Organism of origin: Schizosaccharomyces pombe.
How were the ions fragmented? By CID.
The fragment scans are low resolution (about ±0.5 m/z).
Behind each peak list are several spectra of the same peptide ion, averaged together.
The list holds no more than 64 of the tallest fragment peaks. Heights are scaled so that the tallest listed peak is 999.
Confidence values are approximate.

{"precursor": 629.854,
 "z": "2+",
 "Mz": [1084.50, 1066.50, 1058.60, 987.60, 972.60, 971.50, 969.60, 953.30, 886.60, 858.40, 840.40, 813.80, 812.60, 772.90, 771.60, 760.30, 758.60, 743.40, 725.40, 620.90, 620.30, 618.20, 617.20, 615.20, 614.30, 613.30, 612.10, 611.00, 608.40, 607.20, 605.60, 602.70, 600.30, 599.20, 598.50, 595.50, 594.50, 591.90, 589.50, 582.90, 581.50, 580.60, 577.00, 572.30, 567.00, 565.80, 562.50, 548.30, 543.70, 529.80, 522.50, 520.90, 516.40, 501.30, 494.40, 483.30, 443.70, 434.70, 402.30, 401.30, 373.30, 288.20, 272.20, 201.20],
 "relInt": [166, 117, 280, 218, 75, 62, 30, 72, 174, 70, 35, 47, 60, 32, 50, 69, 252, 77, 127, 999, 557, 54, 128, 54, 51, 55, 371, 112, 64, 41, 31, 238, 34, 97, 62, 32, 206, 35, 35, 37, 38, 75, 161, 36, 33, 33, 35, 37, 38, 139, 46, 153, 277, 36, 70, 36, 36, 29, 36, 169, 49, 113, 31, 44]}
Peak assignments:
201.20 b2+
272.20 b3+
288.20 y2+
373.30 b4+
401.30 y3+
402.30 y3+ isotope
483.30 b5-H2O+
494.40 y8++
501.30 b5+
516.40 y4+
520.90 y9-H2O++
529.80 y9++
620.90 precursor-H2O++
725.40 b7-H2O+
743.40 b7+
758.60 y6+
840.40 b8-H2O+
858.40 b8+
886.60 y7+
969.60 y8-H2O+
971.50 b9+
987.60 y8+
1058.60 y9+
1066.50 b10-H2O+
1084.50 b10+
Ranked matches:
1. SLATQEIDLLR (prob. 99%)
Calculated mass: 1257.6929 Da; Matched intensity: 53%; Backbone bonds with an ion: 8 of 10; Order not fixed by the main ion series: S1-L2, E6-I7